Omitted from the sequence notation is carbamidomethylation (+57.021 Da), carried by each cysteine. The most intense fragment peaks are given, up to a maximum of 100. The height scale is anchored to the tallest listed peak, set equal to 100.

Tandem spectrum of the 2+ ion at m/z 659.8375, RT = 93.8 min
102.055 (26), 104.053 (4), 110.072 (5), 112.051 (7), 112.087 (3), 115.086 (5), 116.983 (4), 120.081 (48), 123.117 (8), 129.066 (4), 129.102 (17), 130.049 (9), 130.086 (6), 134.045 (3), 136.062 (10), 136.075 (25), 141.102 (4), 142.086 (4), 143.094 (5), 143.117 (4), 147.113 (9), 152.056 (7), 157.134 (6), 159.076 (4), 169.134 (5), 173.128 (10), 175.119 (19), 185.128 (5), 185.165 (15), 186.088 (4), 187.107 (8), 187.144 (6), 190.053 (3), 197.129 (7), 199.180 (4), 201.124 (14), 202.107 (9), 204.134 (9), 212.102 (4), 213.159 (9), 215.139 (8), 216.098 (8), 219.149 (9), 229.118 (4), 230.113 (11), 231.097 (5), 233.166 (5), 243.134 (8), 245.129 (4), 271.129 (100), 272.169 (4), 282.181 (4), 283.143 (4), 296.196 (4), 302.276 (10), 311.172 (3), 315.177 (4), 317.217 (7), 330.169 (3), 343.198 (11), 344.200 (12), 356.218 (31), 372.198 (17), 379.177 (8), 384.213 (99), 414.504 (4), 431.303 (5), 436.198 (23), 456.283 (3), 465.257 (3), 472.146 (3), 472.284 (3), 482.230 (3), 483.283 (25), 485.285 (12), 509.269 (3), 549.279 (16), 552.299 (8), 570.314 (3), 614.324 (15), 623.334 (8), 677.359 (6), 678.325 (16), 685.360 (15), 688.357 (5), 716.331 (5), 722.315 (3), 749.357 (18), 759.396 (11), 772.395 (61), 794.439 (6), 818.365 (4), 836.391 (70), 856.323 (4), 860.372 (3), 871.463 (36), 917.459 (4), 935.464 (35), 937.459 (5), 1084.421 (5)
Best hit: [Formyl]-LEIVSAELGGM[Oxidation]R
Assignment confidence: 90%
Formula: C55H95N15O20S | Theoretical neutral mass: 1317.6599 Da | Error: +0.5 ppm | Explained intensity: 61% | Bonds covered: 10 of 11 | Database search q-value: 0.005 | Species: Ectocarpus siliculosus
Peak annotations:
175.119	y1
379.177	y3
436.198	y4
549.279	y5
678.325	y6
749.357	y7
836.391	y8
935.464	y9
142.086	b1
271.129	b2
384.213	b3
483.283	b4
570.314	b5
315.177	y3-CH4SO
372.198	y4-CH4SO
485.285	y5-CH4SO
614.324	y6-CH4SO
685.360	y7-CH4SO
772.395	y8-CH4SO
871.463	y9-CH4SO
917.459	y9-H2O
552.299	b5-H2O
623.334	b6-H2O
243.134	a2
356.218	a3
159.076	internal-SA
185.165	internal-IV-CO
187.107	internal-VS
213.159	internal-IV
102.055	immonium E
104.053	immonium M
112.087	immonium R-NH3

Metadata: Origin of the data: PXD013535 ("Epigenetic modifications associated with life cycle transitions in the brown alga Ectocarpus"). organism=Ectocarpus siliculosus. The sample: strain: Ec32; material: histones from isolated nuclei; extract: acid-extracted histones, SDS-PAGE gel band, protease digest. enzyme=trypsin. Recorded with HCD fragmentation (instrument: Q Exactive HF-X).